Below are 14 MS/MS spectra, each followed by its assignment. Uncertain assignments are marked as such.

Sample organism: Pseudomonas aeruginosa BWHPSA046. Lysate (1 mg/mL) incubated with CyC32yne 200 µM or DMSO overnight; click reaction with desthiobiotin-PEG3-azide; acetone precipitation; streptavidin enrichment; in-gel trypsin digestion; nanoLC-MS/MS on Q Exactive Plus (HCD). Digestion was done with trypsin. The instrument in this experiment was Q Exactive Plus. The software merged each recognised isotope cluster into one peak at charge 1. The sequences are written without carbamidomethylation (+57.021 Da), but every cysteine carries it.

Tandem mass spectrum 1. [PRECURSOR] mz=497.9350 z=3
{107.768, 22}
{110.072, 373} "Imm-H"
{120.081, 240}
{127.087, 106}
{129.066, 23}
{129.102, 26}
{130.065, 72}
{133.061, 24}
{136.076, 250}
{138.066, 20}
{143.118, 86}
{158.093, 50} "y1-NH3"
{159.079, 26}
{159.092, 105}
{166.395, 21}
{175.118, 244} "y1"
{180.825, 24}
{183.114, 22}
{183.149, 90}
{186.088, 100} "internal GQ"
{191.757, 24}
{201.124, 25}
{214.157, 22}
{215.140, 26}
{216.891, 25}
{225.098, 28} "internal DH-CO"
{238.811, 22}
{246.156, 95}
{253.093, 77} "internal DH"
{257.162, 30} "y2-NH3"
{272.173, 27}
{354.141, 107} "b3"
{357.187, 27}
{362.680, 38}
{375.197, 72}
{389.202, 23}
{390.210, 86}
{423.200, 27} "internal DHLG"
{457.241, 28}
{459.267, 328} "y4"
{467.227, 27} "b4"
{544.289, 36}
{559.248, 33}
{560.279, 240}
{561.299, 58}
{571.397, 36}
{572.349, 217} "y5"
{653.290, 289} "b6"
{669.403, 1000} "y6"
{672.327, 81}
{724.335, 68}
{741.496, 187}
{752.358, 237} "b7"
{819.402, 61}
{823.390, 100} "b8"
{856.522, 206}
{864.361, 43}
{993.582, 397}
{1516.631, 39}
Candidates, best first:
1) TDHLGEVAPLGQVR 99%
Monoisotopic mass: 1490.7841 Da
Error: -0.6 ppm
Explained intensity: 50%
Neutral mass: 1490.783 Da
Residues the ladder does not order: T1-H3, G5-E6, G11-V13

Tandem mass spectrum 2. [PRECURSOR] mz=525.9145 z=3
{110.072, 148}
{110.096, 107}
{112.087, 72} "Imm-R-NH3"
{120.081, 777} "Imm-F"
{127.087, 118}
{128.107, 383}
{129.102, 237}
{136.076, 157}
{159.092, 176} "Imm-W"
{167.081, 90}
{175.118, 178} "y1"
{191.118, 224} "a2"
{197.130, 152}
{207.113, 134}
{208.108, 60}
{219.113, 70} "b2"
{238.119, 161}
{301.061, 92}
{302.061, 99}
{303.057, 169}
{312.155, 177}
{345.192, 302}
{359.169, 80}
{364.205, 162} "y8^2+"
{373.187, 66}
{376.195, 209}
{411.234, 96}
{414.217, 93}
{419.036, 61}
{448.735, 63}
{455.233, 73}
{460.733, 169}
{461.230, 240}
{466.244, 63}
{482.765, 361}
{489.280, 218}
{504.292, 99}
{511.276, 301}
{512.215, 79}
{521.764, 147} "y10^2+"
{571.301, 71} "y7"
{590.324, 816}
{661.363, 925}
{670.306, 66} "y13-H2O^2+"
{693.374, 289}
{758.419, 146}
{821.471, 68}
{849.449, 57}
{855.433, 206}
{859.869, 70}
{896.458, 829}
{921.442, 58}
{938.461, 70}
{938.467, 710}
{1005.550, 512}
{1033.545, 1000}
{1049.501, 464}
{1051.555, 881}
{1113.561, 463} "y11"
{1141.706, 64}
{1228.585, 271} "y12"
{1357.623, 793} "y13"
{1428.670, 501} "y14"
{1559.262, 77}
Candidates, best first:
1) FAEDAWERPAGGGGR 99%
Monoisotopic mass: 1574.7226 Da
Error: -0.6 ppm
Explained intensity: 25%
Neutral mass: 1574.722 Da
Residues the ladder does not order: W6-E7, P9-G14

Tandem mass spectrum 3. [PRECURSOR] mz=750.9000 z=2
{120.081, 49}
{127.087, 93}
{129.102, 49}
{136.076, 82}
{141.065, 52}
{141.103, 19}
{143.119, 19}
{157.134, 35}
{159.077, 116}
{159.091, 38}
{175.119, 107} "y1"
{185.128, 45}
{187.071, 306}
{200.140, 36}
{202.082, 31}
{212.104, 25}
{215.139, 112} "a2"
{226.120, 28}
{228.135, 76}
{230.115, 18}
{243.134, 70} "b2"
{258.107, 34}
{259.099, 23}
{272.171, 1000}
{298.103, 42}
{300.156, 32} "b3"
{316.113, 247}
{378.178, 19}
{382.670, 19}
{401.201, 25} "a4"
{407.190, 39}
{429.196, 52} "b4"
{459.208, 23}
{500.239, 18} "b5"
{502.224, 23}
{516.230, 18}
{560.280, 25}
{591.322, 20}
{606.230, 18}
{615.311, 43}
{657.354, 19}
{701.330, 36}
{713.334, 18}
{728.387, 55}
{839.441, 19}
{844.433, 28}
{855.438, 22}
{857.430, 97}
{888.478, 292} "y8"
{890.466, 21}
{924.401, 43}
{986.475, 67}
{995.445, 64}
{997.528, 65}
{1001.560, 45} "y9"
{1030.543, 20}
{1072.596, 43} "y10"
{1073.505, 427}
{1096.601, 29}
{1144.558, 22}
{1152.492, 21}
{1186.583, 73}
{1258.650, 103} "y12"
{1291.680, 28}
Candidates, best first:
1) IEGEAIGDSEIVIR 90%
Monoisotopic mass: 1499.7831 Da
Error: +1.5 ppm
Explained intensity: 19%
Neutral mass: 1499.785 Da
Residues the ladder does not order: I1-E2, G7-I13

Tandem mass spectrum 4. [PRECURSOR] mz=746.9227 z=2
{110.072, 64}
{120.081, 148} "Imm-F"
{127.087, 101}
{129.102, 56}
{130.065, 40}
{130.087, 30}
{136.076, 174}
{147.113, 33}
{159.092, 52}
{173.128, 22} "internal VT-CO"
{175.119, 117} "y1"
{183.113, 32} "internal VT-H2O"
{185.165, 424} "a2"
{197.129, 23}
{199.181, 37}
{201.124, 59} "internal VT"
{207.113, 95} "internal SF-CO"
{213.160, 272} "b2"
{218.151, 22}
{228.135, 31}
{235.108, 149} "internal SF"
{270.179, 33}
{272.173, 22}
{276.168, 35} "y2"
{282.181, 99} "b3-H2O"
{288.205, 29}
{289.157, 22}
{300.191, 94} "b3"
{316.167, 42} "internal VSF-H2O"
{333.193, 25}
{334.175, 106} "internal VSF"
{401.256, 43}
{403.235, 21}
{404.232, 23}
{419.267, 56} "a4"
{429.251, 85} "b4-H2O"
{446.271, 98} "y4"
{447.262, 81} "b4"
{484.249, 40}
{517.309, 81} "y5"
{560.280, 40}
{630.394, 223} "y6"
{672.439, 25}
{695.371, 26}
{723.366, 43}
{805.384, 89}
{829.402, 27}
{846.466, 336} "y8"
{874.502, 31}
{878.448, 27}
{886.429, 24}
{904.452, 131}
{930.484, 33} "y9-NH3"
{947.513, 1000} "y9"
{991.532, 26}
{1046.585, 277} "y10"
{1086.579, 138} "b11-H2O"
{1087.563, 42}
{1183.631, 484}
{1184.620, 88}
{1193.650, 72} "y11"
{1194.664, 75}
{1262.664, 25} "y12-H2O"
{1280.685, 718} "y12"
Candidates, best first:
1) LVSFVTTDLAGITR 99%
Monoisotopic mass: 1491.8297 Da
Error: +0.8 ppm
Explained intensity: 70%
Neutral mass: 1491.831 Da
Residues the ladder does not order: L1-V2, T7-D8, G11-I12

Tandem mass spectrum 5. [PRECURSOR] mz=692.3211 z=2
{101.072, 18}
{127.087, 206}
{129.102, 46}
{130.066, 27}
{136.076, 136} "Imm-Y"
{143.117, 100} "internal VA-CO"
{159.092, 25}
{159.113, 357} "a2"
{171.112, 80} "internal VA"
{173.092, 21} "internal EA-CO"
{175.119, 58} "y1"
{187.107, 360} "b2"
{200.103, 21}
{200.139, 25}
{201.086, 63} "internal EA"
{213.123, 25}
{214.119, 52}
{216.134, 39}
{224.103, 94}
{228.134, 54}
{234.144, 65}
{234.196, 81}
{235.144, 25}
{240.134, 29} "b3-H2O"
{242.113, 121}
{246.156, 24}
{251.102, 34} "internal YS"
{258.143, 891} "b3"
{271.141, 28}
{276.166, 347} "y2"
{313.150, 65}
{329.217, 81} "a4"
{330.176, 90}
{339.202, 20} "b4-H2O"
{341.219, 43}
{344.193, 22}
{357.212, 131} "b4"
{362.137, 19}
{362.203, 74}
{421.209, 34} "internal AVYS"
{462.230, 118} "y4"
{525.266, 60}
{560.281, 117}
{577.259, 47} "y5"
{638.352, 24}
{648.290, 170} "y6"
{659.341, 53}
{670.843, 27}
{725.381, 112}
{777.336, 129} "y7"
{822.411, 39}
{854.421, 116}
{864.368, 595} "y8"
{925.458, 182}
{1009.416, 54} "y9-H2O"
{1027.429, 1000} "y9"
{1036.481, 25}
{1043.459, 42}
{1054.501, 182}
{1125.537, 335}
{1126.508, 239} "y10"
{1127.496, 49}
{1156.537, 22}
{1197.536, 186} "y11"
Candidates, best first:
1) SVAVYSEADADTR 99%
Monoisotopic mass: 1382.6314 Da
Error: -2.7 ppm
Explained intensity: 66%
Neutral mass: 1382.628 Da
Residues the ladder does not order: S1-V2, A10-D11

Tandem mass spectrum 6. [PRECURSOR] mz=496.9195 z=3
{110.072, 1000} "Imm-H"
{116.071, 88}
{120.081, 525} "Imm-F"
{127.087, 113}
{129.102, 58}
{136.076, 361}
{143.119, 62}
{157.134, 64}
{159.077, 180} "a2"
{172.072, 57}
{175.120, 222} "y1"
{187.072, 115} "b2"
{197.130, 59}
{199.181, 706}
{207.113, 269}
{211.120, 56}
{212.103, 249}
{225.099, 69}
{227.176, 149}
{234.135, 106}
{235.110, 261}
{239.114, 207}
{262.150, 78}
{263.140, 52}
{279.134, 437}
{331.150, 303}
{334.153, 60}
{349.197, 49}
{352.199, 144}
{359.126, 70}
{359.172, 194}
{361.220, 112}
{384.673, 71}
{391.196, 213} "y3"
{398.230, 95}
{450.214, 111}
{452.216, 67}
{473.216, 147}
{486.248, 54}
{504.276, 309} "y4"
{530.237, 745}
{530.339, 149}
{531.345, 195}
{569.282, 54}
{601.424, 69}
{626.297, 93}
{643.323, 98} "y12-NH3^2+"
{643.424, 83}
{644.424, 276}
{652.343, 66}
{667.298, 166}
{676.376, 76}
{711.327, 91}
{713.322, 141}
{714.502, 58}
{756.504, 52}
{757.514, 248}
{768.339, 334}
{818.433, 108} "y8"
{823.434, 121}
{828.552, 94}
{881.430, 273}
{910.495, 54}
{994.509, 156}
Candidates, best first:
1) DALSHFGASVLSER 90%
Monoisotopic mass: 1487.7369 Da
Error: -0.1 ppm
Explained intensity: 24%
Neutral mass: 1487.737 Da
Residues the ladder does not order: D1-A2, L3-F6, G7-V10, S12-E13

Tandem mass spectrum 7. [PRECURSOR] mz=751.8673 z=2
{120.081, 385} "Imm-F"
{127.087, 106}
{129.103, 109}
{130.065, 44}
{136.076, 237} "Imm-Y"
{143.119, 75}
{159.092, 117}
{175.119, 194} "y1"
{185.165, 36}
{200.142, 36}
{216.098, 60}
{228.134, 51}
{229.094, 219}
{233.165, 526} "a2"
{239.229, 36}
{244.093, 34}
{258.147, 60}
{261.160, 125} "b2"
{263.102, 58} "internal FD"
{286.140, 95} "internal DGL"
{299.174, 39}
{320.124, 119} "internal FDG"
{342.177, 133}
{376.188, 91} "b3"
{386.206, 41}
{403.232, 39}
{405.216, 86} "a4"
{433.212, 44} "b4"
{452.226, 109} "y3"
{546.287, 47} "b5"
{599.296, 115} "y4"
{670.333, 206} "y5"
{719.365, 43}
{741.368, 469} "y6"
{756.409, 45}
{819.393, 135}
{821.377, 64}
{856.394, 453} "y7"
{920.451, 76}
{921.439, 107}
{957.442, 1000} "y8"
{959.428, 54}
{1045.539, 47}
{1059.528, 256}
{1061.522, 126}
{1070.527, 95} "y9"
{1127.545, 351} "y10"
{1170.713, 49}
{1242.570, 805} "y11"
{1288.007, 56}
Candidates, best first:
1) LFDGLTDAAFYNR 99%
Monoisotopic mass: 1501.7201 Da
Error: -0.1 ppm
Explained intensity: 71%
Neutral mass: 1501.720 Da
Residues the ladder does not order: L1-F2, Y11-N12

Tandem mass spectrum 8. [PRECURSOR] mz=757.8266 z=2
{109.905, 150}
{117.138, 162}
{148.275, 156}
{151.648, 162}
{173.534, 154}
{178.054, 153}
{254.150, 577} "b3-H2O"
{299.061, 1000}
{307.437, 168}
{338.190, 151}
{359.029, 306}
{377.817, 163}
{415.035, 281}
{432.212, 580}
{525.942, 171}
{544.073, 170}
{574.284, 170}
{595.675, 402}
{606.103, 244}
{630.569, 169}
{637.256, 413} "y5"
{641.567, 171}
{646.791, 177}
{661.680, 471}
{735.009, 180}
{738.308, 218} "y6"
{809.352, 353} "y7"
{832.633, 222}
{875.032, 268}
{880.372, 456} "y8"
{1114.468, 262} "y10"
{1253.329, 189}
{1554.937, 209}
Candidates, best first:
1) ATVESM(ox)AATGEM(ox)ER 90%
Monoisotopic mass: 1513.6389 Da
Error: -0.1 ppm
Explained intensity: 25%
Neutral mass: 1513.639 Da
Residues the ladder does not order: A1-E4, S5-M6, G10-R14

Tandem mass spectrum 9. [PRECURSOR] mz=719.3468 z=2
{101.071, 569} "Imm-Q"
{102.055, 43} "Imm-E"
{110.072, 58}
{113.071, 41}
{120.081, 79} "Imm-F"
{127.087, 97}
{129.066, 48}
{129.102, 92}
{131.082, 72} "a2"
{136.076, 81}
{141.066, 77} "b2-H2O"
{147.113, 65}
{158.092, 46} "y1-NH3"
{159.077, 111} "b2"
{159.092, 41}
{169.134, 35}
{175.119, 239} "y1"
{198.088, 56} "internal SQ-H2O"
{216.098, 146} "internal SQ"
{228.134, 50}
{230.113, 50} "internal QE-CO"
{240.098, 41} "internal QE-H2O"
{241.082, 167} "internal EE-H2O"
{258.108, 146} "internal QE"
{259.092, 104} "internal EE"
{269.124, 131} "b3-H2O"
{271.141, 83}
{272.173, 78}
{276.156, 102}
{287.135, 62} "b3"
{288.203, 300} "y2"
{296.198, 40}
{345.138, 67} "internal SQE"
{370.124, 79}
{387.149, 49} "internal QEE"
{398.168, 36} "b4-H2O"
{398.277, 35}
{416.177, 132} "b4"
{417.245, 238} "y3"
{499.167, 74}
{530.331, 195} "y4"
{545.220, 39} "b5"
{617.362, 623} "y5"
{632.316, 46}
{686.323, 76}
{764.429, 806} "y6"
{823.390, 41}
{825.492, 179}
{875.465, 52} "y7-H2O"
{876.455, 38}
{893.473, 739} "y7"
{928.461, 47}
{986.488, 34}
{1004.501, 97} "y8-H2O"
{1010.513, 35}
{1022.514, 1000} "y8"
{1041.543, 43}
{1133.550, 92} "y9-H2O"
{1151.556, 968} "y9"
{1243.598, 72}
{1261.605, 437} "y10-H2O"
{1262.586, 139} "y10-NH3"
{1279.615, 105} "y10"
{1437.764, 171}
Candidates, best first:
1) ASQEEEFSLELR 99%
Monoisotopic mass: 1436.6783 Da
Error: +0.5 ppm
Explained intensity: 81%
Neutral mass: 1436.679 Da
Residues the ladder does not order: A1-S2

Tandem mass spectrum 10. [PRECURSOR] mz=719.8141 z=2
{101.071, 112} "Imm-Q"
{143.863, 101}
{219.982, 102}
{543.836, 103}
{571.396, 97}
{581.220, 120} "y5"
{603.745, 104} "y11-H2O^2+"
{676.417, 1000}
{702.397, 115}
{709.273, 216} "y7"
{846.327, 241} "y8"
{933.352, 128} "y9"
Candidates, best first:
1) LTQYSHGAGCGCK 90%
Monoisotopic mass: 1437.6129 Da
Error: +0.5 ppm
Explained intensity: 38%
Neutral mass: 1437.614 Da
Residues the ladder does not order: L1-Y4, G7-A8, G9-K13

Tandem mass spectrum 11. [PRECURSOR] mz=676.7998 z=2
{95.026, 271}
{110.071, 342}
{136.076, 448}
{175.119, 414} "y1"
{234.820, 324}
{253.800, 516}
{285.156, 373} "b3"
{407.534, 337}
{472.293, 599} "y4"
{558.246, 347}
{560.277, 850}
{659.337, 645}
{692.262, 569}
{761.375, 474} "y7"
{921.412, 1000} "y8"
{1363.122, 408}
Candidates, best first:
1) VGQM(ox)CSSDSPLR 90%
Monoisotopic mass: 1351.5860 Da
Error: -0.7 ppm
Explained intensity: 36%
Neutral mass: 1351.585 Da
Residues the ladder does not order: V1-Q3, S6-D8, S9-L11

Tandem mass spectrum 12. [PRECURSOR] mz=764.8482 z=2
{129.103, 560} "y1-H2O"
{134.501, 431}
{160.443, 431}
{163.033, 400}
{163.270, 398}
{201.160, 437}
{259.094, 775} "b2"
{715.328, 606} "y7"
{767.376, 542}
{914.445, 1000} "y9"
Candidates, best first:
1) EEVQEAQAESSGHK 60%
Neutral mass: 1527.682 Da

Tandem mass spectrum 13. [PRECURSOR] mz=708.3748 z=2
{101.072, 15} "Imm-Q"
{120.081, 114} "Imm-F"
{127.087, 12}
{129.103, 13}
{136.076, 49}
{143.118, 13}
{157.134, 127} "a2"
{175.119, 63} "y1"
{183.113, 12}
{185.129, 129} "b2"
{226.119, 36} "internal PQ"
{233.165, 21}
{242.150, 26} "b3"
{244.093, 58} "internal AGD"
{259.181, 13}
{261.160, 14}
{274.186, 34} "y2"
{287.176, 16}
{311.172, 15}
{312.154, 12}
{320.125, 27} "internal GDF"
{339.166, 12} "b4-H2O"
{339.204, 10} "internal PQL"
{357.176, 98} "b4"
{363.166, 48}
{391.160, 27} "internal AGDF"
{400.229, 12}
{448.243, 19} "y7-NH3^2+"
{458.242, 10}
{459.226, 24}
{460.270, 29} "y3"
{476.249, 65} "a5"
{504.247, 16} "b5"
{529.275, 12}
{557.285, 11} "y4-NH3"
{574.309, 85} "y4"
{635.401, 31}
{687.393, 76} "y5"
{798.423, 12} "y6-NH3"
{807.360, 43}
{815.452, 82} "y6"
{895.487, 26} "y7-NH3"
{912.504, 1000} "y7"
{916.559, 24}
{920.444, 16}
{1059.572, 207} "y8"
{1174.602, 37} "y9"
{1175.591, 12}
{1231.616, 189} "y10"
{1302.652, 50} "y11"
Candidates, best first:
1) LAGDFPQLNWVR 99%
Monoisotopic mass: 1414.7357 Da
Error: -0.5 ppm
Explained intensity: 86%
Neutral mass: 1414.735 Da
Residues the ladder does not order: none

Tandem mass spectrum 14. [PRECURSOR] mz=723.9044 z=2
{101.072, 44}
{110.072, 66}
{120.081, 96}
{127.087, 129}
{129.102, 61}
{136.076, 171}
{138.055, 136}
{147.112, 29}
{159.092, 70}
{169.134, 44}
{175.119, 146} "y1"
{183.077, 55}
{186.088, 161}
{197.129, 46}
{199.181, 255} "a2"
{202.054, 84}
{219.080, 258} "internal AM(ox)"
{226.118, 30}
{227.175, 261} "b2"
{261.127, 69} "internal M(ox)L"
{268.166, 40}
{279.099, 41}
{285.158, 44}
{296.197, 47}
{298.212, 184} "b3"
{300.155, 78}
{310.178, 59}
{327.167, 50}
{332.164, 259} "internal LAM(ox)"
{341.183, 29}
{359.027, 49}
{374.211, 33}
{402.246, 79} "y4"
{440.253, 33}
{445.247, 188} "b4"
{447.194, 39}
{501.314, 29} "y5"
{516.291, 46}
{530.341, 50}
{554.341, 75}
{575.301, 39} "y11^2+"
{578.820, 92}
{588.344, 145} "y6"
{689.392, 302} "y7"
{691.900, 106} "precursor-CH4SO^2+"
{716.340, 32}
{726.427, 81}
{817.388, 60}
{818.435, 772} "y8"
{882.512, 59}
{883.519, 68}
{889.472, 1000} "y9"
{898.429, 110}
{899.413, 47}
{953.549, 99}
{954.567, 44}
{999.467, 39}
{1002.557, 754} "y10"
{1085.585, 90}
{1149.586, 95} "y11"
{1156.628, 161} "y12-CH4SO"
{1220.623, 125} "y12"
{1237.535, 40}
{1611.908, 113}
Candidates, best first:
1) LLAM(ox)LAETSVGGLR 99%
Monoisotopic mass: 1445.7912 Da
Error: +2.1 ppm
Explained intensity: 64%
Neutral mass: 1445.794 Da
Residues the ladder does not order: G11-L13